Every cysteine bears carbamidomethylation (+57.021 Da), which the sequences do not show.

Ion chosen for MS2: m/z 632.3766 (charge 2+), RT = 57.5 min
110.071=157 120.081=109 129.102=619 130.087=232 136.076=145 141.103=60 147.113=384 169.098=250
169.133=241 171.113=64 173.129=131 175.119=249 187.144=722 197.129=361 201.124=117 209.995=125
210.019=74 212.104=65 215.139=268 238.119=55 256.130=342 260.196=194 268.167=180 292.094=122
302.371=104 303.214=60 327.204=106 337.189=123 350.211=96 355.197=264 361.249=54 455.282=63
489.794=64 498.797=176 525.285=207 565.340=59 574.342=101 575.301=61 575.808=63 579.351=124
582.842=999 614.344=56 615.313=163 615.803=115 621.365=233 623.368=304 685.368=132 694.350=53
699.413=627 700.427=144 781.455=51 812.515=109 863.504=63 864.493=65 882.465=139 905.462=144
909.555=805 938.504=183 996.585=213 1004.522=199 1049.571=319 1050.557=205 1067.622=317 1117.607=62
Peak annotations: y1 +K = 147.113, y2 +R = 303.214, y6 = 699.413, y6^2 = 350.211, y8 +PL = 909.555, y8^2 = 455.282, y9 +S = 996.585, y9^2 = 498.797, y10 +A = 1067.622, y11^2 +P = 582.842, b2 +VP = 197.129, b3 +A = 268.167, b4 +S = 355.197, b6 +PL = 565.340, y1-H2O = 129.102, y1-NH3 = 130.087, y9-H2O^2 = 489.794, b4-H2O = 337.189, a2 = 169.133, a4 = 327.204, parent-H2O^2 = 623.368, int. PA-CO = 141.103, int. PA = 169.098, int. GL = 171.113, int. PAS-H2O = 238.119, int. PAS = 256.130
Candidate sequences:
  VPASPLPGLERK (prob. 99%)
Molecular formula: C57H98N16O16 | Calculated mass: 1262.7347 Da | Precursor error: +3.1 ppm | Intensity explained: 56% | Observed mass: 1262.739 Da

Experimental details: The analysed material came from Homo sapiens. The sample: material: cultured breast cancer cells; fraction: 01. Proteins were cut into peptides with trypsin. Which fragmentation method? HCD.